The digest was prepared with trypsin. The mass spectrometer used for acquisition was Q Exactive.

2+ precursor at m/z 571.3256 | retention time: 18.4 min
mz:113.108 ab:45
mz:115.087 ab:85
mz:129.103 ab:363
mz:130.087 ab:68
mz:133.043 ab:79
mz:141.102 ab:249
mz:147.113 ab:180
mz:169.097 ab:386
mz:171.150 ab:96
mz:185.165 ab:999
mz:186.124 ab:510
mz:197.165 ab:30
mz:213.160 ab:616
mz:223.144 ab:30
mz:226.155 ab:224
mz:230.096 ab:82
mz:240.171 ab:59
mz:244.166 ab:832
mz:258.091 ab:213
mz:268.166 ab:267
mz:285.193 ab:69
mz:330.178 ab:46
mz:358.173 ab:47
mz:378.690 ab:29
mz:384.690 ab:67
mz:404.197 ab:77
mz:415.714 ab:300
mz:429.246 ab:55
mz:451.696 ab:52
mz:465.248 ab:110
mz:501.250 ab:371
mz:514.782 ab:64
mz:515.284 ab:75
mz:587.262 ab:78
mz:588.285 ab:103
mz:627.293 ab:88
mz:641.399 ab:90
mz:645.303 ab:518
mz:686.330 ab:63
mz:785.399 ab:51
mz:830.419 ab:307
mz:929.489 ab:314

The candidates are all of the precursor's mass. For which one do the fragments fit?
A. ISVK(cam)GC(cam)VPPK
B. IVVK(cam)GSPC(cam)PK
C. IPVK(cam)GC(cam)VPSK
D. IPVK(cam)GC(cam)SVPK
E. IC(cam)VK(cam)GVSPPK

Answer: B
The number of matched b and y ions is 3 for A, 13 for B, 2 for C, 3 for D and 3 for E.

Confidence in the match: 90%
Annotated peaks: 129.103 -> y1-18 | 130.087 -> y1-17 | 133.043 -> imm C(cam) | 147.113 -> y1 | 185.165 -> a2 | 213.160 -> b2 | 226.155 -> y2-18 | 230.096 -> internal-PC(cam)-28 | 244.166 -> y2 | 258.091 -> internal-PC(cam) | 285.193 -> internal-VK(cam) | 330.178 -> internal-K(cam)GS | 404.197 -> y3 | 415.714 -> y7^2 | 429.246 -> internal-VK(cam)GS | 465.248 -> y8^2 | 501.250 -> y4 | 514.782 -> y9^2 | 515.284 -> y9^2+i | 588.285 -> y5 | 627.293 -> y6-18 | 641.399 -> b6 | 645.303 -> y6 | 830.419 -> y7 | 929.489 -> y8